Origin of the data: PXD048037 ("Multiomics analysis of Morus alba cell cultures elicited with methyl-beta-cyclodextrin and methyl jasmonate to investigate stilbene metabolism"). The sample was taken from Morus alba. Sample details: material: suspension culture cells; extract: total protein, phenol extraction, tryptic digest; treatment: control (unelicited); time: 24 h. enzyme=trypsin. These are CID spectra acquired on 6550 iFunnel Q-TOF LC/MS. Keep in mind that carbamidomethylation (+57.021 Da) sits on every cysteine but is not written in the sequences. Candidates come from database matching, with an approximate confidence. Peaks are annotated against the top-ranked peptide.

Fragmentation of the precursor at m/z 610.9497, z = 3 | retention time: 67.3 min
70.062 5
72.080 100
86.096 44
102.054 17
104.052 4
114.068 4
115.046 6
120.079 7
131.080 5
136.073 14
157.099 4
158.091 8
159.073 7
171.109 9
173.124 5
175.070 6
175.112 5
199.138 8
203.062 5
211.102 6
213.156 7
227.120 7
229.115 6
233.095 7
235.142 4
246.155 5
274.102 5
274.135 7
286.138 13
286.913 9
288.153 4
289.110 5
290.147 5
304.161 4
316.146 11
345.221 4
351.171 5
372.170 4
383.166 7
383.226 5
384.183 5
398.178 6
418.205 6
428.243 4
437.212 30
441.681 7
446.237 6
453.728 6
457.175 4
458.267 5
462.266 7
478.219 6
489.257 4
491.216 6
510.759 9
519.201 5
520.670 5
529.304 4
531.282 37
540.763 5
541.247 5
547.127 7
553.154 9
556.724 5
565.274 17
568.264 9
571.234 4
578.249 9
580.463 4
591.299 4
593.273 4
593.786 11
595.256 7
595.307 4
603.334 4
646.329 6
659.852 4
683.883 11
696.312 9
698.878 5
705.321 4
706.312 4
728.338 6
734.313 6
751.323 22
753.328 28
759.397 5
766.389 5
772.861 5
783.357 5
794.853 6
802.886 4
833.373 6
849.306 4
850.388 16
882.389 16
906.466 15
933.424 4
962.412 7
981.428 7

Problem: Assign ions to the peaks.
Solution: y2+ = 290.147, y3+ = 437.212, y4+ = 565.274, y5+ = 696.312, y6+ = 753.328, y7+ = 882.389, y8+ = 981.428, y9++ = 540.763, b3+ = 274.102, b7+ = 751.323, b8+ = 850.388, y1-NH3+ = 158.091, y4-H2O++ = 274.135, b5-H2O+ = 457.175, b6-NH3+ = 571.234, b7-NH3+ = 734.313, b8-NH3+ = 833.373, a2+ = 131.080, internal VE = 229.115, internal VEG = 286.138, imm(V) = 72.080, imm(L/I) = 86.096, imm(E) = 102.054, imm(M) = 104.052, imm(F) = 120.079, imm(Y) = 136.073

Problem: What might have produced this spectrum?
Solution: SADNSLYVVEGMQFDR (confident)

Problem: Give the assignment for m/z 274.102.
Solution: m/z 274.102 is b3+: the first 3 residues (SAD), charge 1+.

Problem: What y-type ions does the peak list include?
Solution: y2, y3, y4, y5, y6, y7, y8 and y9.

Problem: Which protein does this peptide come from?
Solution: RuBisCO large subunit-binding protein subunit beta (L484_002945, W9QWD3, Morus notabilis), residues 239 to 254.